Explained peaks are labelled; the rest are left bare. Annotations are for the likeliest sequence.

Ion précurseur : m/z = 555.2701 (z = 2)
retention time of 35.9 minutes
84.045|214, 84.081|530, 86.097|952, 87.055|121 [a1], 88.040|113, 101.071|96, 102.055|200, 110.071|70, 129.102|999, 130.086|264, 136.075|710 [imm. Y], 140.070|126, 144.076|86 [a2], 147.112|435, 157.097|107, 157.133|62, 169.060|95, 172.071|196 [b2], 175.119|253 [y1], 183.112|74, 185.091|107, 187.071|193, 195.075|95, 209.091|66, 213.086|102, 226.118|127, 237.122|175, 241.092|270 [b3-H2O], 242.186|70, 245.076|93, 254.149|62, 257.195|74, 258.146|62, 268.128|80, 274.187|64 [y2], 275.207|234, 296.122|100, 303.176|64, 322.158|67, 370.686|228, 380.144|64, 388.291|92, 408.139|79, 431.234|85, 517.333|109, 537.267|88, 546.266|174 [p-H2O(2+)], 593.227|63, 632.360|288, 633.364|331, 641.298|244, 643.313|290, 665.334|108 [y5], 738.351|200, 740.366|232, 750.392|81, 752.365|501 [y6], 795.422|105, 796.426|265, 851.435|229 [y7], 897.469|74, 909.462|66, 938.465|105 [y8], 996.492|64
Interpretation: NGSVSNNYVR
ID confidence: 0.99
Modified residues: none
Monoisotopic mass: 1108.5261 Da
Precursor mass error: -0.4 ppm
Bond coverage: 6 of 9
Order taken from the database: N1-G2, N6-Y8

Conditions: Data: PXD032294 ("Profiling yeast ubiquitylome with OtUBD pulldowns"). The analysed material came from Saccharomyces cerevisiae. The study tests an affinity resin built from a high-affinity ubiquitin-binding domain (OtUBD) for enriching ubiquitylated proteins from budding yeast lysates. One experiment compares OtUBD resin with a control resin under native and denaturing lysis. A second compares OtUBD-enriched ubiquitylomes of wild-type yeast with E3 ligase deletion strains (bre1Δ, pib1Δ) by label-free quantitation. Recorded for this sample: material: whole cell lysate, affinity pulldown eluate; medium: YPD; time: mid-exponential phase. Digestion of the proteins employed trypsin. MS instrument: Q Exactive.